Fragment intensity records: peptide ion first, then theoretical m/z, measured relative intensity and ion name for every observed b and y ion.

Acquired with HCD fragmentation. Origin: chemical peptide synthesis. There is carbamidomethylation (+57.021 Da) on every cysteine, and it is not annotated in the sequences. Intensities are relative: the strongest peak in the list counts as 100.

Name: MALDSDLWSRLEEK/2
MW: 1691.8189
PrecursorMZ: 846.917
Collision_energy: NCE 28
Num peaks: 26
147.113 35 y(1)
203.085 82 b(2)
276.155 70 y(2)
316.169 23 b(3)
405.198 13 y(3)
431.196 39 b(4)
518.282 11 y(4)
530.793 7 y(8)²⁺
588.279 5 b(10)²⁺
631.822 63 y(10)²⁺
633.255 39 b(6)
674.383 18 y(5)
689.336 30 y(11)²⁺
745.878 100 y(12)²⁺
761.415 56 y(6)
773.864 14 b(13)²⁺
781.396 42 y(13)²⁺
947.495 68 y(7)
1060.579 54 y(8)
1175.605 35 y(9)
1262.638 50 y(10)
1288.635 13 b(11)
1377.664 51 y(11)
1417.678 63 b(12)
1490.749 22 y(12)
1546.721 28 b(13)

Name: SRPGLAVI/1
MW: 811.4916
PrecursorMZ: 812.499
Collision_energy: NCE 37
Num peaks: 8
231.170 10 y(2)
244.140 100 b(2)
398.215 10 b(4)
511.299 7 b(5)
569.366 49 y(6)
582.336 17 b(6)
681.404 22 b(7)
725.467 7 y(7)

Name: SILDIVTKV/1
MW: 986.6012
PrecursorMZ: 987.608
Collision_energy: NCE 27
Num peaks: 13
201.123 14 b(2)
246.181 9 y(2)
314.207 9 b(3)
347.229 36 y(3)
429.234 87 b(4)
446.297 40 y(4)
542.318 100 b(5)
559.381 26 y(5)
641.387 75 b(6)
674.408 14 y(6)
742.435 52 b(7)
787.492 17 y(7)
870.529 30 b(8)

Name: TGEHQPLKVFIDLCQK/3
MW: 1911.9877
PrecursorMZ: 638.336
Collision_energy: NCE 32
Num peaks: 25
147.113 14 y(1)
159.076 12 b(2)
275.171 15 y(2)
288.119 6 b(3)
425.178 23 b(4)
435.202 37 y(3)
446.238 19 b(8)²⁺
495.772 43 b(9)²⁺
548.286 43 y(4)
553.237 91 b(5)
569.306 10 b(10)²⁺
575.818 6 y(9)²⁺
650.289 13 b(6)
663.313 73 y(5)
680.886 15 y(11)²⁺
683.362 16 b(12)²⁺
739.904 4 b(13)²⁺
763.373 74 b(7)
776.397 71 y(6)
891.468 15 b(8)
923.466 100 y(7)
990.537 3 b(9)
1022.534 39 y(8)
1150.629 9 y(9)
1360.766 3 y(11)

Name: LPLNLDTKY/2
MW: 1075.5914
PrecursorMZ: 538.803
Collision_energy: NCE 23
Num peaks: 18
182.081 15 y(1)
211.144 13 b(2)
310.176 4 y(2)
324.228 5 b(3)
411.224 34 y(3)
433.735 5 y(7)²⁺
438.271 5 b(4)
448.266 15 b(8)²⁺
482.261 100 y(8)²⁺
526.251 6 y(4)
551.355 5 b(5)
639.335 5 y(5)
666.382 38 b(6)
753.378 13 y(6)
767.430 13 b(7)
866.462 20 y(7)
895.525 14 b(8)
963.515 17 y(8)

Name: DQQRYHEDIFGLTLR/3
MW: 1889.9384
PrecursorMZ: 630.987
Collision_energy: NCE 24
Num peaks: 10
414.691 25 b(6)²⁺
479.212 25 b(7)²⁺
536.726 100 b(8)²⁺
559.356 50 y(5)
593.268 88 b(9)²⁺
666.802 38 b(10)²⁺
695.313 12 b(11)²⁺
706.425 75 y(6)
819.509 12 y(7)
934.536 25 y(8)